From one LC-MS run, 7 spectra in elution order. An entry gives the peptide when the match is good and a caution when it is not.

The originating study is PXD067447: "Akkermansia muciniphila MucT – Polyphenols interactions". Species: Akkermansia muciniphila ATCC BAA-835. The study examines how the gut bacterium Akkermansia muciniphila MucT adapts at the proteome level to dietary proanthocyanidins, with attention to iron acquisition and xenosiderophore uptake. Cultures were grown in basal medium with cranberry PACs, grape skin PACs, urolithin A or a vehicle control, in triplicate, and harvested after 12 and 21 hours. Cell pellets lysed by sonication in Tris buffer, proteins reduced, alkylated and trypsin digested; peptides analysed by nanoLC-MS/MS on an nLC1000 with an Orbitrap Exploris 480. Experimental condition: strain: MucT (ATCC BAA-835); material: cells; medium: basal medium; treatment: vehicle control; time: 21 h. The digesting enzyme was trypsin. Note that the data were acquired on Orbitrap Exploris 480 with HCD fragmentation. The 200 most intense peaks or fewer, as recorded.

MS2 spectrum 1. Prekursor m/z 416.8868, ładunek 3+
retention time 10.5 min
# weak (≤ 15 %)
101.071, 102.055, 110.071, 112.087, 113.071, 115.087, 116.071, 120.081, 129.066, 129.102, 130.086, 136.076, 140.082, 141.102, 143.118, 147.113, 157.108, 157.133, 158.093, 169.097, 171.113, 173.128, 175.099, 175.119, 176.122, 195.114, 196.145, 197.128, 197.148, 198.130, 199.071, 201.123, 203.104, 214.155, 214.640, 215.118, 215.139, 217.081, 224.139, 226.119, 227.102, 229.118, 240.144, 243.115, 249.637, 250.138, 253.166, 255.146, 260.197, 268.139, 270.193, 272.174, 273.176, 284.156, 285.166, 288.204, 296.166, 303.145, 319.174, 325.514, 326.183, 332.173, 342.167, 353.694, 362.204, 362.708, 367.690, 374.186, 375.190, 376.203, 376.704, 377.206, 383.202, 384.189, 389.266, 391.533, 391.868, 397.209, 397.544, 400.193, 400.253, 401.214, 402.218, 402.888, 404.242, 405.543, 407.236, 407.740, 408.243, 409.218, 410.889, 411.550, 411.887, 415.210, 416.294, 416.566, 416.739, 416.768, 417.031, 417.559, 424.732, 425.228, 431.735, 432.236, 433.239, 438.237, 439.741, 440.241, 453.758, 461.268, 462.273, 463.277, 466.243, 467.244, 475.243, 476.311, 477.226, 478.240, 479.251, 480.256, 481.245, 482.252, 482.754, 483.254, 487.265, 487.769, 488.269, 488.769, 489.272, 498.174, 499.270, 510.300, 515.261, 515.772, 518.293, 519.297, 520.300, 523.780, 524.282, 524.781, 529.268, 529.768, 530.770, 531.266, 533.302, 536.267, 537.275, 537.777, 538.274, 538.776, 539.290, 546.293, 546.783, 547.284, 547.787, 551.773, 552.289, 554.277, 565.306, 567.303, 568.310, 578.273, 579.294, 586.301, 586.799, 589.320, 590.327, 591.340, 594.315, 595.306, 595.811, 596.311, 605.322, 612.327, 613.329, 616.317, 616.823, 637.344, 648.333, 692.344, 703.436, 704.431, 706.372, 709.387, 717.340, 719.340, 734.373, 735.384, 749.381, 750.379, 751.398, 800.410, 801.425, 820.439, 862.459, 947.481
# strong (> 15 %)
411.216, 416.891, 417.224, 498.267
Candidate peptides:
1. AVESLTDEKTR, 0.95
Formula: C51H89N15O21
Calculated monoisotopic mass: 1247.6357 Da
Error: +2.3 ppm
Fragment annotation:
y1 +R: 175.119
y4 +EKT: 533.302
y5 +D: 648.333
y6 +T: 749.381
y7 +L: 862.459
y7²⁺: 431.735
b2 +AV: 171.113
b10²⁺: 537.777
y1-H2O: 157.108
y1-NH3: 158.093
y8-H2O²⁺: 466.243
y9-H2O²⁺: 530.770
b9-H2O²⁺: 478.240
a2: 143.118
precursor-NH3³⁺: 411.216
E immonium: 102.055
R-NH3 immonium: 112.087
y1 isotope: 176.122
precursor-NH3³⁺ isotope: 411.550
precursor-NH3³⁺ 2nd isotope: 411.887
y9-H2O²⁺ isotope: 531.266
b10²⁺ isotope: 538.274
b10²⁺ 2nd isotope: 538.776
y6 isotope: 750.379
Probable second peptide in the scan: RQFYRPPER (3+), giving b2 285.166, y3 401.214, b3 432.236, y4 498.267, b5 751.398

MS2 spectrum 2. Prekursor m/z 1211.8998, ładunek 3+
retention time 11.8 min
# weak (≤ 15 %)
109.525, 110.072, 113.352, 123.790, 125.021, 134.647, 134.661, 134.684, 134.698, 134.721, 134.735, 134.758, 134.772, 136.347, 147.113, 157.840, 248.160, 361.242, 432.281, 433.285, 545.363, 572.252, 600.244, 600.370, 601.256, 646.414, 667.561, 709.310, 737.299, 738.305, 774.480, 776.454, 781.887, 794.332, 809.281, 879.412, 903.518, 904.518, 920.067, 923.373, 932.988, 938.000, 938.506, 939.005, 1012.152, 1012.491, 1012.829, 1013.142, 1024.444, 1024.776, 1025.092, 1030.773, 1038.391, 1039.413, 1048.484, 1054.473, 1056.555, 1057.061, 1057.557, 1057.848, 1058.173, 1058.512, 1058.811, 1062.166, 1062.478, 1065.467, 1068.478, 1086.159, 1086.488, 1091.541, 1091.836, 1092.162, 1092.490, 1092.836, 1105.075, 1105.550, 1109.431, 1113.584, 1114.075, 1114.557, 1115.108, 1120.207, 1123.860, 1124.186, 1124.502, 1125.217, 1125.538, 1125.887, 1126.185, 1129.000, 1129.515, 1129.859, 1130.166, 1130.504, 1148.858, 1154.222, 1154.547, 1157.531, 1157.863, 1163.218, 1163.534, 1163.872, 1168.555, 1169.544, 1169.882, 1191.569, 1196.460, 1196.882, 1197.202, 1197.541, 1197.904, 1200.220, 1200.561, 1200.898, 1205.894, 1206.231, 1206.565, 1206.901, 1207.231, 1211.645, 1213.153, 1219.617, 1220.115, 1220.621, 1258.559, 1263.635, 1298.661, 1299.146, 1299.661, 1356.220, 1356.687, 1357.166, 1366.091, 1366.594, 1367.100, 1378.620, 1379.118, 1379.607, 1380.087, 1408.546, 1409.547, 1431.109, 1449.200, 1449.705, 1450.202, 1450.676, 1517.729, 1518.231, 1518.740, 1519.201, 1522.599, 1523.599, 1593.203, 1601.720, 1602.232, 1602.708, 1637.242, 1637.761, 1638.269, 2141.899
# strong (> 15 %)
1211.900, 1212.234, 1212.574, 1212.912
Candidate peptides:
1. METTHHGEDASPDNPPRQQKSGNTDEQTIALTK, 0.99
Formula: C148H237N47O58S
Calculated monoisotopic mass: 3632.6761 Da
Error: +0.4 ppm
Fragment annotation:
y1 +K: 147.113
y2 +T: 248.160
y3 +L: 361.242
y4 +A: 432.281
y5 +I: 545.363
y6 +T: 646.414
y7 +Q: 774.480
y8 +E: 903.518
y19²⁺: 1056.555
y20²⁺ +N: 1113.584
y22²⁺ +PD: 1219.617
y24²⁺ +AS: 1298.661
y27²⁺ +GED: 1449.200
y28²⁺ +H: 1517.729
b5: 600.244
b6 +H: 737.299
b7 +G: 794.332
b8 +E: 923.373
b9 +D: 1038.391
b10 +A: 1109.431
b11 +S: 1196.460
b13 +PD: 1408.546
b14 +N: 1522.599
b20²⁺: 1129.000
b25²⁺: 1366.091
b29²⁺: 1601.720
b30²⁺ +A: 1637.242
y20-NH3²⁺: 1105.075
b21-H2O²⁺: 1163.534
b29-NH3²⁺: 1593.203
a5: 572.252
a6: 709.310
precursor-H2O³⁺: 1205.894
precursor³⁺: 1211.900
H immonium: 110.072
y4 isotope: 433.285
b6 isotope: 738.305
y8 isotope: 904.518
y19²⁺ isotope: 1057.061
y19²⁺ 2nd isotope: 1057.557
precursor-H2O³⁺ isotope: 1206.231
precursor-H2O³⁺ 2nd isotope: 1206.565
precursor-H2O³⁺ 3rd isotope: 1206.901
precursor³⁺ isotope: 1212.234
precursor³⁺ 2nd isotope: 1212.574
precursor³⁺ 3rd isotope: 1212.912
y22²⁺ isotope: 1220.115
y22²⁺ 2nd isotope: 1220.621
b25²⁺ isotope: 1366.594
b25²⁺ 2nd isotope: 1367.100
b13 isotope: 1409.547
y27²⁺ isotope: 1449.705
y27²⁺ 2nd isotope: 1450.202
y28²⁺ isotope: 1518.231
y28²⁺ 2nd isotope: 1518.740
b14 isotope: 1523.599
b29²⁺ isotope: 1602.232

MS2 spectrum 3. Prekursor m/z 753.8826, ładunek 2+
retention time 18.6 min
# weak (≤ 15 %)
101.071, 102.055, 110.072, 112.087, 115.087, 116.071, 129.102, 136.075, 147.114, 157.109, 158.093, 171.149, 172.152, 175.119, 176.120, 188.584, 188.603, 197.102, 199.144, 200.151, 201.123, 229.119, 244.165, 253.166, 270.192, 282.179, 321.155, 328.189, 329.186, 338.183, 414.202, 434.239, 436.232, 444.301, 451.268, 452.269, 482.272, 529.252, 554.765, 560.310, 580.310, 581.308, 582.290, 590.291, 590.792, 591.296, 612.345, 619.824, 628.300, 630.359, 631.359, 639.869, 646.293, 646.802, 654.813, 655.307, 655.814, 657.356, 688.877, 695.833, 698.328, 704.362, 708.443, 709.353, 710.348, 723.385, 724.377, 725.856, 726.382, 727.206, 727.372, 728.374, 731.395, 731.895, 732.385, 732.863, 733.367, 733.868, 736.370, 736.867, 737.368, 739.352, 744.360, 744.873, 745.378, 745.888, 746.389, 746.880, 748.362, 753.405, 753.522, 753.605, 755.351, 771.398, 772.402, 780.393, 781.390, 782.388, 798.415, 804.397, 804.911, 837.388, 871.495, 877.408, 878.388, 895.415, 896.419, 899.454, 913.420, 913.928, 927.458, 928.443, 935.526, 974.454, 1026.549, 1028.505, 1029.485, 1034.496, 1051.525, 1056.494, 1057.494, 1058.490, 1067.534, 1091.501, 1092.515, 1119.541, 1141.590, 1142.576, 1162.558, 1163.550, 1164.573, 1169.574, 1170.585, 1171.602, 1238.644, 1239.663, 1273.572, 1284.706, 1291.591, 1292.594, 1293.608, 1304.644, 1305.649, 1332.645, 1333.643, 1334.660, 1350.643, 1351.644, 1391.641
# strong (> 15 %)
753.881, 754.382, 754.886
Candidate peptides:
1. VVEAGRDAEELYR, 0.99
Formula: C64H103N19O23
Calculated monoisotopic mass: 1505.7474 Da
Error: +2.1 ppm
Fragment annotation:
y1 +R: 175.119
y2 +Y: 338.183
y3 +L: 451.268
y4 +E: 580.310
y5 +E: 709.353
y6 +A: 780.393
y7 +D: 895.415
y8 +R: 1051.525
y9²⁺ +G: 554.765
y10²⁺ +A: 590.291
y11²⁺ +E: 654.813
b2 +VV: 199.144
b3 +E: 328.189
b6 +AGR: 612.345
b7 +D: 727.372
b8 +A: 798.415
b9 +E: 927.458
b10 +E: 1056.494
b11 +L: 1169.574
b12 +Y: 1332.645
y1-H2O: 157.109
y1-NH3: 158.093
y2-NH3: 321.155
y3-NH3: 434.239
y7-H2O: 877.408
y7-NH3: 878.388
y8-NH3: 1034.496
y9-NH3: 1091.501
y10-NH3: 1162.558
y11-NH3: 1291.591
y11-NH3²⁺: 646.293
y12-NH3²⁺: 695.833
b7-NH3: 710.348
a2: 171.149
a9: 899.454
a10: 1028.505
a11: 1141.590
a12: 1304.644
precursor-H2O²⁺: 744.873
precursor-NH3²⁺: 745.378
precursor²⁺: 753.881
VE-CO internal: 201.123
VE internal: 229.119
E immonium: 102.055
R-NH3 immonium: 112.087
Y immonium: 136.075
a2 isotope: 172.152
y3 isotope: 452.269
y4 isotope: 581.308
y10²⁺ isotope: 590.792
y10²⁺ 2nd isotope: 591.296
b7 isotope: 728.374
precursor²⁺ isotope: 754.382
precursor²⁺ 2nd isotope: 754.886
y6 isotope: 781.390
y6 2nd isotope: 782.388
y7 isotope: 896.419
b10 isotope: 1057.494
b10 2nd isotope: 1058.490
b11 isotope: 1170.585
y11-NH3 isotope: 1292.594
y11-NH3 2nd isotope: 1293.608
a12 isotope: 1305.649
b12 isotope: 1333.643

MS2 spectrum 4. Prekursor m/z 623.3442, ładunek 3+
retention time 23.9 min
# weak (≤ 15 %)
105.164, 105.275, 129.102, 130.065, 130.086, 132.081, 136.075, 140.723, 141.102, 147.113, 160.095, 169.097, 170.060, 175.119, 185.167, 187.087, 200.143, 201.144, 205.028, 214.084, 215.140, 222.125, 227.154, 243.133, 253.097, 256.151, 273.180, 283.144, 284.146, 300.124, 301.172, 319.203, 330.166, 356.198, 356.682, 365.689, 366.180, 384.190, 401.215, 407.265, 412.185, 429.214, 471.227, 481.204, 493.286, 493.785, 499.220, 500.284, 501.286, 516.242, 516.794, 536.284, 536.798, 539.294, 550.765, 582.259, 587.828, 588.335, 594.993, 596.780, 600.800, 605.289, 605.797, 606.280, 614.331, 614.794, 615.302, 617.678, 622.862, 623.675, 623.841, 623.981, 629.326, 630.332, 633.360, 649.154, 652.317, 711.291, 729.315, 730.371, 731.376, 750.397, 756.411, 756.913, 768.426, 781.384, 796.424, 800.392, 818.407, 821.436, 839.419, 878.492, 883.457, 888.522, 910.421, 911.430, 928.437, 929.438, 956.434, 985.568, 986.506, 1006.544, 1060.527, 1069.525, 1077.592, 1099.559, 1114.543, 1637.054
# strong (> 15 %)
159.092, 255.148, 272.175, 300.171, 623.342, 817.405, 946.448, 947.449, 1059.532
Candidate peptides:
1. KVELYYSPDGKLLSQK, 0.90
Formula: C86H138N20O26
Calculated monoisotopic mass: 1867.0091 Da
Error: +0.9 ppm
Fragment annotation:
y1 +K: 147.113
y8: 888.522
y9 +P: 985.568
y9²⁺: 493.286
y10²⁺ +S: 536.798
y13²⁺ +LYY: 756.411
b5: 633.360
b6 +Y: 796.424
b7 +S: 883.457
y1-H2O: 129.102
y1-NH3: 130.086
a6: 768.426
precursor³⁺: 623.342
Y immonium: 136.075
y9²⁺ isotope: 493.785
precursor³⁺ isotope: 623.675
y13²⁺ isotope: 756.913
Probable second peptide in the scan: WLESTEVEPR (2+), giving y1 175.119, b2 300.171, y3 401.215, b3 429.214, y4 500.284, b4 516.242, y5 629.326, y6 730.371, y7 817.405, y8 946.448, y9 1059.532

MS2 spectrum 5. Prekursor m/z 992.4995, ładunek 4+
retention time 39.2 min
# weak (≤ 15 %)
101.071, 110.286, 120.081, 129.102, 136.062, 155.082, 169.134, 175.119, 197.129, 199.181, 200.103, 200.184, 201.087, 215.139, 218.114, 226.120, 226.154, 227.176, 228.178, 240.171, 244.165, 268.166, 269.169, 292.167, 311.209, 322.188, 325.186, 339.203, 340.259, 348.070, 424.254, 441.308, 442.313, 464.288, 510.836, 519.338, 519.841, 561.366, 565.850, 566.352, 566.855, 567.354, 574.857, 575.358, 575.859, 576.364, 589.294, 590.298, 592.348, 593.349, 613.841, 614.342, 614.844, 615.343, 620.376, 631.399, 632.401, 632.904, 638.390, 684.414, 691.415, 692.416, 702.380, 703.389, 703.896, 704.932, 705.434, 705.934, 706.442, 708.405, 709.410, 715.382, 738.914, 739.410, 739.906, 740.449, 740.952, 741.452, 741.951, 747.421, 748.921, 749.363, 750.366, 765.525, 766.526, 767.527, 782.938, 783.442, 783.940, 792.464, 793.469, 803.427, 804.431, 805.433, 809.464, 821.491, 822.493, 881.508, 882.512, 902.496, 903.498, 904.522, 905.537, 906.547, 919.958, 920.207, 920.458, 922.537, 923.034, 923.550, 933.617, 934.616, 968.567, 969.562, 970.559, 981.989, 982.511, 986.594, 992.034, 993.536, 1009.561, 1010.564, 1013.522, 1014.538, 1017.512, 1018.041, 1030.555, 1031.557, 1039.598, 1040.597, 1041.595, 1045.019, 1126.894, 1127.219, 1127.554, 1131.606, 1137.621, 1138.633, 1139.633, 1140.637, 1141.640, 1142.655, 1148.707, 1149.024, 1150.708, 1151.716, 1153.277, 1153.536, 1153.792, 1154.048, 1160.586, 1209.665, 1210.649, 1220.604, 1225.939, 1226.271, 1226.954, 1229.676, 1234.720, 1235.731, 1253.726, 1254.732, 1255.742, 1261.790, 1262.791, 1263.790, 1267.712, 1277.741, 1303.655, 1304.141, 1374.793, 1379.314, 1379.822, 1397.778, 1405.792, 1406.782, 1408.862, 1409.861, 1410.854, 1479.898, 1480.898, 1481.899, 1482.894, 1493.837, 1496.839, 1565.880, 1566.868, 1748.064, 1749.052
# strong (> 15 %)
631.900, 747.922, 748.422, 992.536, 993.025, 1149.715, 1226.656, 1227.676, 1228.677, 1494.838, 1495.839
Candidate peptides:
1. KYPTVSEIGDSAITEDNLAGFLHEYMYRHGQLRR, 0.60
Fragment annotation:
y1 +R: 175.119
y7: 922.537
y15²⁺: 981.989
y16²⁺ +A: 1017.512
y21²⁺: 1303.655
y29³⁺: 1126.894
y32³⁺ +PTV: 1225.939
b2 +KY: 292.167
b11²⁺: 589.294
Q immonium: 101.071
F immonium: 120.081
y29³⁺ isotope: 1127.219
y29³⁺ 2nd isotope: 1127.554
y32³⁺ isotope: 1226.271
Probable second peptide in the scan: IIITPKVPASQIFAPGLPVQVTIKDQQA (3+), giving y2 218.114, b2 227.176, b3 340.259, b4 441.308, y6 702.380, b7 765.525, y7 803.427, y8 902.496, y9 1030.555, b11 1148.707, b12 1261.790

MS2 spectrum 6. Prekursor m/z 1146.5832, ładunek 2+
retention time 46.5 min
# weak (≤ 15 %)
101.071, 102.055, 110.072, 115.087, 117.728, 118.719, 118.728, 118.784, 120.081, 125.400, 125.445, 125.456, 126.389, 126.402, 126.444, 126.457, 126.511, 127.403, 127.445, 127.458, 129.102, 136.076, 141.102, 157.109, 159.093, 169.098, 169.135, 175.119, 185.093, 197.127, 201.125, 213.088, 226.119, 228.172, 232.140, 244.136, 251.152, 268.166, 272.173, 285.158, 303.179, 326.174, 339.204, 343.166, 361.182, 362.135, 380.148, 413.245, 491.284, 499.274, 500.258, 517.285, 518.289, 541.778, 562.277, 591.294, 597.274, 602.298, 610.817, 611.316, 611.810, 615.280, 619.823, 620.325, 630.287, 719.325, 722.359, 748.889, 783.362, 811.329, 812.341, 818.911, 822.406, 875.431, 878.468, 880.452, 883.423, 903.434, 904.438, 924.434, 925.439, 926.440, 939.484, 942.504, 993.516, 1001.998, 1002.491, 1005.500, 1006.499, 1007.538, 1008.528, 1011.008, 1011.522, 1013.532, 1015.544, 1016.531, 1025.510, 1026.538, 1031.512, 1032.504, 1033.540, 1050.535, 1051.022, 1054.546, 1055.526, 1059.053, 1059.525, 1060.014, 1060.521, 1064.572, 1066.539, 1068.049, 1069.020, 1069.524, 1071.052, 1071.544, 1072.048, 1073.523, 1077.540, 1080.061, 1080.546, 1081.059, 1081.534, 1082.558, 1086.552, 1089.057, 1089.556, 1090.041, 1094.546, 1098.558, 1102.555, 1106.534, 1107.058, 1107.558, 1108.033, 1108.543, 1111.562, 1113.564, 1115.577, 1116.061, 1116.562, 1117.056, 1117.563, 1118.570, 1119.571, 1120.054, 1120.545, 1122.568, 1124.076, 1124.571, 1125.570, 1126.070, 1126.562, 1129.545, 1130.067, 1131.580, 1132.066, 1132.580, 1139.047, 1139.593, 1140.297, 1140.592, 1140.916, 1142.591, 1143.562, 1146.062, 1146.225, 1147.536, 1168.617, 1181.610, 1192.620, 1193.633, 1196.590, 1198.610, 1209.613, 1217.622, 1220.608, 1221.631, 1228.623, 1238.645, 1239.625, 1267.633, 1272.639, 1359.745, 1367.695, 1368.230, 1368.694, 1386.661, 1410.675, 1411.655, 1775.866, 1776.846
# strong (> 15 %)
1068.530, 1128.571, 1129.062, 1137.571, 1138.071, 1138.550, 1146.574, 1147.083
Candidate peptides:
1. DYTIFSLVDGRVFFDREGR, 0.90
Formula: C104H154N28O31
Calculated monoisotopic mass: 2291.1335 Da
Error: +8.0 ppm
Fragment annotation:
y1 +R: 175.119
y2 +G: 232.140
y3 +E: 361.182
y4 +R: 517.285
y7 +FFD: 926.440
y8 +V: 1025.510
y9 +R: 1181.610
y10 +G: 1238.645
y10²⁺: 619.823
y17²⁺: 1007.538
y18²⁺ +Y: 1089.057
b3 +DYT: 380.148
b8: 939.484
b11 +DGR: 1267.633
b15: 1775.866
b18²⁺ +REG: 1059.525
y1-H2O: 157.109
y3-H2O: 343.166
y4-H2O: 499.274
y4-NH3: 500.258
y5-NH3: 615.280
y10-H2O: 1220.608
y10-NH3: 1221.631
y10-H2O²⁺: 610.817
y18-H2O²⁺: 1080.061
y18-NH3²⁺: 1080.546
b3-H2O: 362.135
b7-H2O: 822.406
b13-NH3²⁺: 748.889
b18-NH3²⁺: 1051.022
precursor-H2O²⁺: 1137.571
precursor²⁺: 1146.574
SL internal: 201.125
E immonium: 102.055
F immonium: 120.081
Y immonium: 136.076
y4 isotope: 518.289
y10-H2O²⁺ isotope: 611.316
y10²⁺ isotope: 620.325
y18²⁺ isotope: 1089.556
precursor-H2O²⁺ isotope: 1138.071
precursor²⁺ isotope: 1147.083

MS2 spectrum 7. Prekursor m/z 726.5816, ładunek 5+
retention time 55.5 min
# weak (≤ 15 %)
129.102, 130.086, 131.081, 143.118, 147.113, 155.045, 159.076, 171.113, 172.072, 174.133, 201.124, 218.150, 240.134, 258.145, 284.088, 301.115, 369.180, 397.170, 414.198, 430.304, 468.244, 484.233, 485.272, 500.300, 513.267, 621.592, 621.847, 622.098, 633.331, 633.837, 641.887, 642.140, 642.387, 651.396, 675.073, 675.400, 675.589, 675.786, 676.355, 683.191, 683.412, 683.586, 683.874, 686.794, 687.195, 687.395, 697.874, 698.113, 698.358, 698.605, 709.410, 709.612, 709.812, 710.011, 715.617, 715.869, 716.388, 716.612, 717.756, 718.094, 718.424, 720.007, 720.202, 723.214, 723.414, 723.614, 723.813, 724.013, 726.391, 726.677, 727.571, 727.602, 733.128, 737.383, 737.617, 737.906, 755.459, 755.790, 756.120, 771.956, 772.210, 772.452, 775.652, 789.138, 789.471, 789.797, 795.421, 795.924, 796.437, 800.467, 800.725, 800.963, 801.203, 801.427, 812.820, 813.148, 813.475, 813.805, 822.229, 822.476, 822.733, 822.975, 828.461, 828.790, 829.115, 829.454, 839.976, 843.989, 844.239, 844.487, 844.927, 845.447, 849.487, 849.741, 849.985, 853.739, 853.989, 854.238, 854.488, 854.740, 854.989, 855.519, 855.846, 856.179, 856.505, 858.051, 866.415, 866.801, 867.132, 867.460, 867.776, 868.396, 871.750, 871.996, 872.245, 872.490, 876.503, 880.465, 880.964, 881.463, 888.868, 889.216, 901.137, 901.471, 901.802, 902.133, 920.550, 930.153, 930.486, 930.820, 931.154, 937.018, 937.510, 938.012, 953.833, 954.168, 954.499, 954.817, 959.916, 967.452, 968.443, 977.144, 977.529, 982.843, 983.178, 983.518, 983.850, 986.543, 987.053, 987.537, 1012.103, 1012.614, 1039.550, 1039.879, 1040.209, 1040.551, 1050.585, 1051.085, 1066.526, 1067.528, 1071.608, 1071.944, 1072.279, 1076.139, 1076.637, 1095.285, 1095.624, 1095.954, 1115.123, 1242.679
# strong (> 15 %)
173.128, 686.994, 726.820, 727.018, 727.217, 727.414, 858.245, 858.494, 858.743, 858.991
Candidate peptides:
1. GNELVGLSASCDPSAQKVLAVTHTMISRFLEQAR, 0.90
Formula: C155H258N46O50S2
Calculated monoisotopic mass: 3627.8501 Da
Error: +5.9 ppm
Fragment annotation:
y11²⁺: 676.355
y13²⁺ +TH: 795.421
y15²⁺ +AV: 880.465
y16²⁺ +L: 937.018
y17²⁺ +V: 986.543
y18²⁺ +K: 1050.585
y22³⁺: 828.461
y23³⁺ +D: 866.801
y24³⁺ +C: 901.137
y25³⁺ +S: 930.153
y26³⁺ +A: 953.833
y27³⁺ +S: 982.843
y29³⁺ +GL: 1039.550
b2 +GN: 172.072
b3 +E: 301.115
b4 +L: 414.198
b5 +V: 513.267
y17-H2O²⁺: 977.529
b2-NH3: 155.045
b3-NH3: 284.088
b4-NH3: 397.170
a5: 485.272
y13²⁺ isotope: 795.924
y22³⁺ isotope: 828.790
y23³⁺ isotope: 867.132
y23³⁺ 2nd isotope: 867.460
y15²⁺ isotope: 880.964
y15²⁺ 2nd isotope: 881.463
y24³⁺ isotope: 901.471
y24³⁺ 2nd isotope: 901.802
y24³⁺ 3rd isotope: 902.133
y25³⁺ isotope: 930.486
y25³⁺ 2nd isotope: 930.820
y25³⁺ 3rd isotope: 931.154
y26³⁺ isotope: 954.168
y26³⁺ 2nd isotope: 954.499
y27³⁺ isotope: 983.178
y27³⁺ 2nd isotope: 983.518
y27³⁺ 3rd isotope: 983.850
y17²⁺ isotope: 987.053
y29³⁺ isotope: 1039.879
y29³⁺ 2nd isotope: 1040.209
y29³⁺ 3rd isotope: 1040.551
y18²⁺ isotope: 1051.085